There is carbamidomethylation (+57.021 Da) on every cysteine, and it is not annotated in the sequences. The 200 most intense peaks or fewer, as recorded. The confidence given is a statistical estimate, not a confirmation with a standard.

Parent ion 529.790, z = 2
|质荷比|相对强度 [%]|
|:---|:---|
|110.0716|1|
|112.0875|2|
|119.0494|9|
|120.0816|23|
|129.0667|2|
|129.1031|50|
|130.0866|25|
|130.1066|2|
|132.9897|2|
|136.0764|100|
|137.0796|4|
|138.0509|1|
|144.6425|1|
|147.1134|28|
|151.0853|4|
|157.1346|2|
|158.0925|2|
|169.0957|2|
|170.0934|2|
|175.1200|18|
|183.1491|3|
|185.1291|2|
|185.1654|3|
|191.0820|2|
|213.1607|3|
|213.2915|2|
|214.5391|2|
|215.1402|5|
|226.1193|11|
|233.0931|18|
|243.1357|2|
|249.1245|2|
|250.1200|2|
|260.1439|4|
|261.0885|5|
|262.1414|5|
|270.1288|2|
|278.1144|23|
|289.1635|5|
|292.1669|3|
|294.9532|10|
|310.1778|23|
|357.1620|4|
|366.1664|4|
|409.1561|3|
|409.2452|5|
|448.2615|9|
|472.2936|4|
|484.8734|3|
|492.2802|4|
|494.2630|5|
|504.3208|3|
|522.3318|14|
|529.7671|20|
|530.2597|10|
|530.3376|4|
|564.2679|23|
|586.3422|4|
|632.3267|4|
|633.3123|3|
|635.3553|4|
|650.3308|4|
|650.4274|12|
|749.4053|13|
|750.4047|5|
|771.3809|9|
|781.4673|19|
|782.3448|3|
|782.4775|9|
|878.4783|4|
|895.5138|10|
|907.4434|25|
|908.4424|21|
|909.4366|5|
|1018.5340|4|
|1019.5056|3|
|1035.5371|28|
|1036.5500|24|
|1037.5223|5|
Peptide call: YNMKLVYK
How sure: firm, 99%
PTMs: none
Calculated monoisotopic mass: 1057.5630 Da
Explained intensity: 52%
Bonds covered: 7 of 7
Organism: Homo sapiens
Measured neutral mass: 1057.565 Da
Residues the ladder does not order: none
Ions assigned: 136.0764 = Imm-Y | 129.1031 = y(1)-H2O | 147.1134 = y(1) | 130.0866 = y(1)-NH3 | 310.1778 = y(2) | 278.1144 = b(2) | 781.4673 = y(6) | 522.3318 = y(4) | 749.4053 = b(6) | 650.4274 = y(5) | 895.5138 = y(7) | 448.2615 = y(7)²⁺ | 782.4775 = y(6)+i | 261.0885 = b(2)-NH3 | 409.2452 = y(3) | 750.4047 = b(6)+i | 632.3267 = b(5)-H2O | 650.3308 = b(5) | 878.4783 = y(7)-NH3 | 260.1439 = internal MK | 137.0796 = Imm-Y+i | 185.1654 = internal LV-CO | 292.1669 = y(2)-H2O | 633.3123 = b(5)-NH3 | 409.1561 = b(3) | 213.1607 = internal LV | 504.3208 = y(4)-H2O | 250.1200 = a(2) | 130.1066 = y(1)-H2O+i

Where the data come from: Taxonomy: Homo sapiens. The enzyme used for digestion was trypsin. Fragmentation | HCD.